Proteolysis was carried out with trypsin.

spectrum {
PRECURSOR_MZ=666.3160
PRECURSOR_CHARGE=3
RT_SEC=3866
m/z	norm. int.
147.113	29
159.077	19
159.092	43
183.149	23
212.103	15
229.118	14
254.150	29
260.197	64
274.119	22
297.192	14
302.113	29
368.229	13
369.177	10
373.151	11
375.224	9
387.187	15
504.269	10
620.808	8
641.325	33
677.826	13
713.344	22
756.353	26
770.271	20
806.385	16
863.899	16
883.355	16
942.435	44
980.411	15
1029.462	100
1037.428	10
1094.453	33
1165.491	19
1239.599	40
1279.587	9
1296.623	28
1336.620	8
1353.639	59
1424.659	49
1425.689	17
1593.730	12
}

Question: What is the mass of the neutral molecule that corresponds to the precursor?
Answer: 1995.926 Da; that is (m/z − 1.00728) times 3.

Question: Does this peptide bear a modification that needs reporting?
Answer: No, nothing to report.

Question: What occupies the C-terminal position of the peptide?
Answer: That is lysine (K).

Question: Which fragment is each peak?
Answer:
1029.462: y8
260.197: y2
1353.639: y12
942.435: y7
159.092: imm W
1239.599: y10
641.325: y5
254.150: b3-H2O
302.113: int(DW)
147.113: y1
1296.623: y11
756.353: y6
274.119: int(SW)
159.077: b2
387.187: b4
212.103: int(GGP)
229.118: int(ID)
1593.730: y14-NH3
373.151: int(DWA)
504.269: y4
369.177: b4-H2O
1279.587: y11-NH3
375.224: y3
1336.620: y12-NH3

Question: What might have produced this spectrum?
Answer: GTIDWAGGPISWDHEDIK (prob. 0.99)

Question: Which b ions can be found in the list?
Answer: b2 and b4.

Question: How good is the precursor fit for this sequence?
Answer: The m/z should be 666.3182 in theory, so the error is -3.2 ppm.

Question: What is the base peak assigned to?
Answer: mz=1029.462; ion=y8; description=the last 8 residues (SWDHEDIK), charge 1+